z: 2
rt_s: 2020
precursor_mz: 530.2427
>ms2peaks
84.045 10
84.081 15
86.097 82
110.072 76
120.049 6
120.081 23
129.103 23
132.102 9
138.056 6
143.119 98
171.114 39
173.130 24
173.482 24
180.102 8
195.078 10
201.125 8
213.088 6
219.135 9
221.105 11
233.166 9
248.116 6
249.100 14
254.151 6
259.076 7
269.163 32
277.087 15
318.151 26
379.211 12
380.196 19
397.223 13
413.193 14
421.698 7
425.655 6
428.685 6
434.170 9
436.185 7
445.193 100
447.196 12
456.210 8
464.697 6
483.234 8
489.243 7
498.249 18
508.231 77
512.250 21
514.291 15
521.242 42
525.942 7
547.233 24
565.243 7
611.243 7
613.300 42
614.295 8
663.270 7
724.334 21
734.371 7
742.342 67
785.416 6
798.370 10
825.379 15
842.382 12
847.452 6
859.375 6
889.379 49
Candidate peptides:
- GLM[Oxidation]ETDQHI (confident, 99%)
Modifications: oxidation on M3 | Elemental formula: C43H70N12O17S | Error: +0.6 ppm | Share of listed intensity explained: 67% | Bonds covered: 7 of 8 | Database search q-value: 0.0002 | Protein match: Probable E3 ubiquitin-protein ligase HECTD4 (HECTD4, Q9Y4D8) | Species: Homo sapiens
Peak identities: y1 = 132.102, y2 = 269.163, y3 = 397.223, y4 = 512.250, y5 = 613.300, y6 = 742.342, y7 = 889.379, y7^2 = 445.193, b2 = 171.114, b3 = 318.151, b4 = 447.196, b6 = 663.270, b8^2 = 464.697, y3-18 = 379.211, y3-17 = 380.196, y4-17^2 = 248.116, y6-18 = 724.334, y7-64 = 825.379, y7-64^2 = 413.193, y7-18^2 = 436.185, b3-64 = 254.151, a2 = 143.119, precursor-64^2 = 498.249, precursor-18^2 = 521.242, int. M[Oxidation]E-18 = 259.076, int. M[Oxidation]E = 277.087, imm(E-18) = 84.045, imm(L/I) = 86.097, imm(H) = 110.072

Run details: Source organism: Homo sapiens. Conditions of this sample: run type: fraction series; strain: SK-N-MC expressing HLA-A*02:01; material: cells; health: Ewing sarcoma; treatment: interferon gamma; dose: 100 IU/mL; time: 24 h; extract: HLA class I peptides (bb7.2 immunoprecipitation); fraction: 6. Undigested sample; no protease applied. Which instrument and fragmentation? Orbitrap Fusion and HCD.